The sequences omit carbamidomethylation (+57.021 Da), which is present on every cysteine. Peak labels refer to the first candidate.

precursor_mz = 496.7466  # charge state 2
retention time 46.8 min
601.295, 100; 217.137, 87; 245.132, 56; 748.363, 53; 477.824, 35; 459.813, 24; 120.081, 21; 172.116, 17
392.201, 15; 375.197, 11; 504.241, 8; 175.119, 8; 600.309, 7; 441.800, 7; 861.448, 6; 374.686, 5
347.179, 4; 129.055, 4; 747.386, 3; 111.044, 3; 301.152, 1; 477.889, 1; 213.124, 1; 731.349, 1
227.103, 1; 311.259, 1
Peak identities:
y(1) +R	175.119
y(3) +AQ(deam)	375.197
y(4) +E	504.241
y(5) +P	601.295
y(5)++	301.152
y(6) +F	748.363
y(6)++	374.686
y(7) +L	861.448
b(2) +ML	245.132
b(3) +F	392.201
a(2)	217.137
int(PE)	227.103
immonium F	120.081
Likeliest peptide: MLFPEAQ(deam)R (prob. 99%)
Elemental formula: C44H69N11O13S
Calculated monoisotopic mass: 991.4797 Da
Bond coverage: 6 of 7
Source protein: Dimethyladenosine transferase 1, mitochondrial (TFB1M, Q8WVM0)
Stretches of unproven order: A6-Q7

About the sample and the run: The analysed material came from Homo sapiens. Enzyme used for proteolysis: trypsin. MS/MS fragmentation: HCD.